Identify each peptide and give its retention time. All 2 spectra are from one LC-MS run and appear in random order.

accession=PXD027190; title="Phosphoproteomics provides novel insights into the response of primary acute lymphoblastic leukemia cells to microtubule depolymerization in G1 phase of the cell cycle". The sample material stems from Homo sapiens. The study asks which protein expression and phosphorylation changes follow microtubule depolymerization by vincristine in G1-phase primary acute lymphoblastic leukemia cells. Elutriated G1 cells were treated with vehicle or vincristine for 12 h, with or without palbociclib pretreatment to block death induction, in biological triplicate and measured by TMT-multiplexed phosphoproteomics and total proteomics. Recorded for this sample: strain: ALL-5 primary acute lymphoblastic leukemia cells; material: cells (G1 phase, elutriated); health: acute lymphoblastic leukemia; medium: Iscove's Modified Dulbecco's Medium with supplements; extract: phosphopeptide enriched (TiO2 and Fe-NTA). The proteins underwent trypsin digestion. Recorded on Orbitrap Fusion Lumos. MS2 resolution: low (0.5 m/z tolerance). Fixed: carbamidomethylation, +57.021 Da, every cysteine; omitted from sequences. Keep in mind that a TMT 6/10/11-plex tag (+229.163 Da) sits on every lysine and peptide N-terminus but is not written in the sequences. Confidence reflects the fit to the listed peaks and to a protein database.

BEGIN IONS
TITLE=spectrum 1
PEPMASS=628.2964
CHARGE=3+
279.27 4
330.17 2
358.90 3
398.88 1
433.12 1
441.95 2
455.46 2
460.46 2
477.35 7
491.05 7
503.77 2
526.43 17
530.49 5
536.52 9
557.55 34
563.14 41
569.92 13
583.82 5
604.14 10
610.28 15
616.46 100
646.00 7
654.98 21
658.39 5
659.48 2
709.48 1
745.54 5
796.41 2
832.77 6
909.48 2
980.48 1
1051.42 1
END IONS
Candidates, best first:
  VGS(+79.97)PSGDAASSTPPSTR, 0.85
  VGSPS(+79.97)GDAASSTPPSTR, 0.10
The peaks do not settle the modification site.
Assigned peaks (first sequence):
557.55	y5
279.27	y5++
658.39	y6
745.54	y7
832.77	y8
491.05	b8++
526.43	b9++
569.92	b10++
536.52	y11-H2O++
455.46	b3-H3PO4
441.95	b8-H3PO4++
477.35	b9-H3PO4++
654.98	b12-H2O++
659.48	y6 13C
Eluted at 18.8 min

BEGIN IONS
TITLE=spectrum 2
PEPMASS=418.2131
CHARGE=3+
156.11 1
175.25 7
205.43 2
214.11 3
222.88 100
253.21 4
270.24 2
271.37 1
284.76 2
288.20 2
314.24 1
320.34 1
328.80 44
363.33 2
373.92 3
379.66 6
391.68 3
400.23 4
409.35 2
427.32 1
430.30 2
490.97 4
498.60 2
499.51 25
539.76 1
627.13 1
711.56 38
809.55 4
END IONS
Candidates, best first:
  AES(+79.97)PDLRR, 0.99
Assigned peaks:
175.25	y1
222.88	y3++
328.80	y5++
809.55	b5
499.51	b3-H3PO4
711.56	b5-H3PO4
490.97	b7-H3PO4++
Eluted at 13.6 min